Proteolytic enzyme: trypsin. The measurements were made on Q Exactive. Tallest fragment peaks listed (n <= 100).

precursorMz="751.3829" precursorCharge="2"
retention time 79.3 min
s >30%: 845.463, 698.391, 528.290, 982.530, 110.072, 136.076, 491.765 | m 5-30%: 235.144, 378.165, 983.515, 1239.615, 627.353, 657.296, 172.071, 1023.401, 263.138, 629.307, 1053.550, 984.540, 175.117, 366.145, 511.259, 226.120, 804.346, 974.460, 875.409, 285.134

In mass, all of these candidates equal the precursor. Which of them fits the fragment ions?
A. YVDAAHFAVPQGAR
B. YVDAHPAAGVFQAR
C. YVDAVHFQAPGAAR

YVDAAHFAVPQGAR, choice A.

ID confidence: 99%
Peaks accounted for:
845.463 y8
698.391 y7
528.290 y5
982.530 y9
110.072 Imm-H
136.076 Imm-Y
491.765 y9++
235.144 a2
378.165 b3
1239.615 y12
627.353 y6
657.296 b6
263.138 b2
1053.550 y10
175.117 y1
511.259 y5-NH3
226.120 int PQ
974.460 b9
875.409 b8
285.134 int HF